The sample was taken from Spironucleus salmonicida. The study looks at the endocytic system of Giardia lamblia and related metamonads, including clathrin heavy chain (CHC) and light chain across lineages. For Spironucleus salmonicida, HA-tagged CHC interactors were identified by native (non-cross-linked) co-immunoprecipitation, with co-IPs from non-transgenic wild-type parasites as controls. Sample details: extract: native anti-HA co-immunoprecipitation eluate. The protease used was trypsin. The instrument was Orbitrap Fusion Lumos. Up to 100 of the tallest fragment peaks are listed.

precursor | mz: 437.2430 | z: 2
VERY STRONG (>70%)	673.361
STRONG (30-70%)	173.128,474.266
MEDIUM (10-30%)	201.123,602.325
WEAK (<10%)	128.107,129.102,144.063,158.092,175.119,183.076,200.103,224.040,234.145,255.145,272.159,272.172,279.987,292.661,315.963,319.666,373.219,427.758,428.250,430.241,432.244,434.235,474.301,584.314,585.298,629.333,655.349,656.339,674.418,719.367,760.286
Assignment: SIAQTTPR (confidence 0.99)
Modifications: none; Elemental formula: C36H64N12O13; Monoisotopic mass: 872.4716 Da; Intensity explained: 78%; From protein: Uncharacterized protein (SS50377_16708, V6LGK9); Species: Spironucleus salmonicida
Annotation:
ion	m/z
y1-NH3	158.09
a2	173.13
y1	175.12
AQ internal	200.10
b2	201.12
y2-NH3	255.15
b3	272.16
y2	272.17
y5-H2O²⁺	292.66
y3	373.22
y4	474.27
y6-H2O	655.35
y6-NH3	656.34
y6	673.36